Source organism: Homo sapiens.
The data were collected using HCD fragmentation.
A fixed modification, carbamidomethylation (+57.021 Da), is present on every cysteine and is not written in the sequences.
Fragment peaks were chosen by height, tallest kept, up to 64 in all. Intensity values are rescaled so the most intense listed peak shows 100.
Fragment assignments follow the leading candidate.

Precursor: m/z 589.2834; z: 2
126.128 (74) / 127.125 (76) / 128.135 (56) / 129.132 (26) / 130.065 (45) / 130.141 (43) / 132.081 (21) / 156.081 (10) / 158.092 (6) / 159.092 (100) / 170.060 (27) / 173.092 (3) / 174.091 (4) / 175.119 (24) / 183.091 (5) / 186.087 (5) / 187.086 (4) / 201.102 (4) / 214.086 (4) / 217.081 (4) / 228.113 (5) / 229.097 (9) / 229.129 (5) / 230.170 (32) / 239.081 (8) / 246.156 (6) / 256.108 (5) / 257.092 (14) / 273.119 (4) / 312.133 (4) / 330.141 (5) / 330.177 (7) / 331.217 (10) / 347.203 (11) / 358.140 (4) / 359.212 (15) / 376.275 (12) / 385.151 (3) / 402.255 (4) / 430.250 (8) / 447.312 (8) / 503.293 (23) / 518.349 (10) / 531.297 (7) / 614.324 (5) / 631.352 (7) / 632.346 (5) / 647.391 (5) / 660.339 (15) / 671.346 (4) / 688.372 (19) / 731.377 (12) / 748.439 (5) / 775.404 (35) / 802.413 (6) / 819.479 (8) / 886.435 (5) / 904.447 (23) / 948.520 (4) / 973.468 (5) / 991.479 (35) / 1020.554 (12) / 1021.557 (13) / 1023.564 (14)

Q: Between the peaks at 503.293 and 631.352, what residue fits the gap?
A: The peaks are 128.059 apart, matching glutamine (Q) with residue mass 128.059.

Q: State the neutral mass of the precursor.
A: In daltons, 1176.552, from (m/z − 1.00728) × 2.

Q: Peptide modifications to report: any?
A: No, none.

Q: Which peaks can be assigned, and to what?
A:
y1 +R	175.119
y2 +A	246.156
y3 +T	347.203
y5 +GV	503.293
y6 +Q	631.352
y7 +G	688.372
y8 +S	775.404
y9 +E	904.447
y10 +S	991.479
y1-17	158.092
y2-17	229.129
y3-17	330.177
y6-17	614.324
y7-17	671.346
y9-18	886.435
y10-18	973.468
b2-18	256.108
b3-18	385.151
internal SGQ	273.119
internal SGQG	330.141
imm(W)	159.092

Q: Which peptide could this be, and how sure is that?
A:
  WSESGQGVTAR	0.99

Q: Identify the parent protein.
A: Immunoglobulin heavy constant alpha 1 (IGHA1, P01876), residues 41 to 51.

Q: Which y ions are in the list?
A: y1, y2, y3, y5, y6, y7, y8, y9 and y10.